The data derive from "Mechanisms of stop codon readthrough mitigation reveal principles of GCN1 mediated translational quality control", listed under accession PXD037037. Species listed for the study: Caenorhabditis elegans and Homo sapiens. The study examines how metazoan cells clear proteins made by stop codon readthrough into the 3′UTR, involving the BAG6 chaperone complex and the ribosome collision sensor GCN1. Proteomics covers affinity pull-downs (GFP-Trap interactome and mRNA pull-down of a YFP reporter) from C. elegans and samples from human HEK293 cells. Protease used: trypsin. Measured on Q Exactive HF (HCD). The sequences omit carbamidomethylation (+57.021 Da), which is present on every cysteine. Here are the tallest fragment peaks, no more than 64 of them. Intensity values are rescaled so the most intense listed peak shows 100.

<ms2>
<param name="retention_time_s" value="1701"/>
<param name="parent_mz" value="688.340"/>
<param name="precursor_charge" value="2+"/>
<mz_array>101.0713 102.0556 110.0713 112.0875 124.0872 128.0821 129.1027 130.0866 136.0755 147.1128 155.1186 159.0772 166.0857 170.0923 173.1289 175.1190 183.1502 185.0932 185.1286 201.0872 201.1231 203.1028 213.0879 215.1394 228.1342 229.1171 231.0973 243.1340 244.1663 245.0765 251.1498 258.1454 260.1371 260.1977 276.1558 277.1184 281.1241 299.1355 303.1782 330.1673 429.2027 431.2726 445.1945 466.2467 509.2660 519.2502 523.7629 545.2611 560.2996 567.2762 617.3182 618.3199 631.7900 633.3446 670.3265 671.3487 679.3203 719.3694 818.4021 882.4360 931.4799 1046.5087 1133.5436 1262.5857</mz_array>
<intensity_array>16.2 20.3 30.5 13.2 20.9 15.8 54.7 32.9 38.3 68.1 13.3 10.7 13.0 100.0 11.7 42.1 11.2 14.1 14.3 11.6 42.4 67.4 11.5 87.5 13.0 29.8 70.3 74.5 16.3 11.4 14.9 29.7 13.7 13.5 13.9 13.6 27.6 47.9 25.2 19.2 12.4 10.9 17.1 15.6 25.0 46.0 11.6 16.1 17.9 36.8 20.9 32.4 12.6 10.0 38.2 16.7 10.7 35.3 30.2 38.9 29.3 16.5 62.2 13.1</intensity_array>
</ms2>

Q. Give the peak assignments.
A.
147.1128  y1
431.2726  y3
818.4021  y6
931.4799  y7
466.2467  y7^2+
1046.5087  y8
523.7629  y8^2+
1133.5436  y9
567.2762  y9^2+
1262.5857  y10
631.7900  y10^2+
243.1340  b2
330.1673  b3
445.1945  b4
129.1027  y1-H2O
130.0866  y1-NH3
258.1454  y2-NH3
671.3487  y5-H2O
215.1394  a2
101.0713  immonium Q
102.0556  immonium E
112.0875  immonium R-NH3

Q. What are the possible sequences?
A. LESDLEEERQK
How sure: 0.99
Not ruled out: none found